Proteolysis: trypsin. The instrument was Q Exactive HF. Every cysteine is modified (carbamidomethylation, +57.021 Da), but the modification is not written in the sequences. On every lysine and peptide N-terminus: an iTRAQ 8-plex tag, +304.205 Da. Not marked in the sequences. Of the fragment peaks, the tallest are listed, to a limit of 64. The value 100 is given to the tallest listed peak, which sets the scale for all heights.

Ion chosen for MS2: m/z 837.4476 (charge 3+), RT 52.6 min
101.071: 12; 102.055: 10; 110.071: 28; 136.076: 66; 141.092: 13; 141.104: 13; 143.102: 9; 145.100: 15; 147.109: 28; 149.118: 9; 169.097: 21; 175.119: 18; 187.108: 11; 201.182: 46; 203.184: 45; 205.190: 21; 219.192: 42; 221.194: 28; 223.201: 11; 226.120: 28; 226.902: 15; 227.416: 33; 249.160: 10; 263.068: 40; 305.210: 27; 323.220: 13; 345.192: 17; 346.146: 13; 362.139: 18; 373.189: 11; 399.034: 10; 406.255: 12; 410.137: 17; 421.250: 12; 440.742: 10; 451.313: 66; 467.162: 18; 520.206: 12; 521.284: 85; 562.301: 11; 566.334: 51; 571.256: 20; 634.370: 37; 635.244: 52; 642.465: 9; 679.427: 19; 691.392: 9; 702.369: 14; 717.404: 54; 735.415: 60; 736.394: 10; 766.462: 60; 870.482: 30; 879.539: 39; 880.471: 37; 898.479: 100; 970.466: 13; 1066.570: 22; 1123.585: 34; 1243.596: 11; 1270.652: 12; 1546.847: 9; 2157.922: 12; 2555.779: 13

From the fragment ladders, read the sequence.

Precursor record: m/z 837.4476 | charge 3+ | neutral mass 2509.321 Da.

y-ion series, C-terminus onward, starting at 19.018 (water plus a proton):
y1 451.313: +432.295 = K(+304.21)
y2 566.334: +115.021 = D
y3 679.427: +113.093 = L/I
y4 766.462: +87.035 = S
y5 879.539: +113.077 = L/I
Last y ion to MH+: 1630.79 = an open gap

b ions in order from the N-terminus, measured from a proton (1.007):
b1 406.255: +405.248 = T with the terminal +304.21
b2 521.284: +115.029 = D
b3 634.370: +113.086 = L/I
b4 735.415: +101.045 = T
b5 898.479: +163.064 = Y
b7 1066.570: +168.091 = possibly A + P
b8 1123.585: +57.015 = G
b9 1270.652: +147.067 = F

Given the precursor mass, the b ion at 1270.652 and the y ion at 879.539 break bonds that are 361.14 apart: an open gap

Result: TDLTY<gap 168.091>GF<gap 361.14>LSLDK, incomplete where a mass is shown. Any L could be I.

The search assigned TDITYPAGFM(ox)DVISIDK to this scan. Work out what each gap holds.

PA weighs 168.090, for the gap of 168.091.
M(ox)DV weighs 361.131, for the gap of 361.14.
The peptide's calculated mass is 2509.324 Da.

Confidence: 0.99
Peak annotations: 136.076 immonium Y, 169.097 int PA, 263.068 int M(ox)D, 305.210 intact tag, 406.255 b1, 410.137 int FM(ox)D, 451.313 y1, 521.284 b2, 566.334 y2, 634.370 b3, 635.244 int PAGFM(ox)D, 679.427 y3, 717.404 b4-H2O, 735.415 b4, 766.462 y4, 870.482 a5, 879.539 y5, 880.471 b5-H2O, 898.479 b5, 1066.570 b7, 1123.585 b8, 1270.652 b9